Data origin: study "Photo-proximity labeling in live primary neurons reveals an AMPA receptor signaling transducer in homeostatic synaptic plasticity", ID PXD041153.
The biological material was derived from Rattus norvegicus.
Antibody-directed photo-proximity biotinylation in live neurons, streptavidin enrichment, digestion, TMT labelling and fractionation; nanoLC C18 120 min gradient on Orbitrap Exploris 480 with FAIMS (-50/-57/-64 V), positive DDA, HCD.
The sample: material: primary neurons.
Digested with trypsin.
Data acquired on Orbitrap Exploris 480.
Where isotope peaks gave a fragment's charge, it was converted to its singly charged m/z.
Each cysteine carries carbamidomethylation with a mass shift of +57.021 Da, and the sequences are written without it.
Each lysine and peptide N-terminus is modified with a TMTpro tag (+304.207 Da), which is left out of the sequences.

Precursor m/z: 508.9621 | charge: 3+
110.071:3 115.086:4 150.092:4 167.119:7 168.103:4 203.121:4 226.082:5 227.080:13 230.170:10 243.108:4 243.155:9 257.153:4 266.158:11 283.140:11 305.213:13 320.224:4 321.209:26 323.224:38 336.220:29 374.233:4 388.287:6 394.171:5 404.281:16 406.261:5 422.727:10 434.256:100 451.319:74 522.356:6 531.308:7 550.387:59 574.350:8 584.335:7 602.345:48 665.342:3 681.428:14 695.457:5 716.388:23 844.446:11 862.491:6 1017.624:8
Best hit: EPANQMVK
Chance of being right: 0.99
Modified residues: only the fixed ones
Formula: C54[13C]14H115N13[15N]4O19S
Mass error: +1.2 ppm
Backbone bonds with an ion: 7 of 7
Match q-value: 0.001
Peptide ends: one end was not made by the enzyme
Residues the ladder does not order: none
Identified fragments:
ion	m/z
b1	434.26
y1	451.32
y2	550.39
b3	602.35
b4	716.39
y3	681.43
intact tag	305.21
b5	844.45
PAN internal	283.14
a3	574.35
b3-H2O	584.34
b2	531.31
a1	406.26
NQ internal	243.11